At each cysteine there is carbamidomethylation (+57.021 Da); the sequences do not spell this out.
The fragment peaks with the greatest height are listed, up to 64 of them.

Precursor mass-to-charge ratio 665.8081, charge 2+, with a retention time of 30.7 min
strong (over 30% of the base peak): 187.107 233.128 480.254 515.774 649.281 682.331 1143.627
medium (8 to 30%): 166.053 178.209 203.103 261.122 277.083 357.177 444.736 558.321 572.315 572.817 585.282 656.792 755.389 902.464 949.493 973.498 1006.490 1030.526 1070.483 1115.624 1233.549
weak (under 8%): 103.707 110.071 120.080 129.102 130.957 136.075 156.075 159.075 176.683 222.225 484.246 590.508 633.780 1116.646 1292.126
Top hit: PYGQVHPGISEM[+15.9949]
Confidence: probable
Mods: oxidation on M12 | Molecular formula: C58H87N15O19S | Intensity explained: 30% | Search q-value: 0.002 | Observed mass: 1329.602 Da
What each peak is: 110.07 immonium H, 136.08 immonium Y, 166.05 y(1), 233.13 a(2), 261.12 b(2), 277.08 y(2)-H2O, 585.28 y(6)-CH4SO, 649.28 y(6), 656.79 precursor-H2O++, 682.33 b(6), 949.49 b(9), 1006.49 y(10)-CH4SO, 1070.48 y(10), 1233.55 y(11)

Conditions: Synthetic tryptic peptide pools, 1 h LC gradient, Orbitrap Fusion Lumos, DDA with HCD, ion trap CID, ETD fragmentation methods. Sample details: run type: standard; material: synthetic tryptic peptide pool. Fragmentation type: HCD. These are synthetic peptides, not a digest.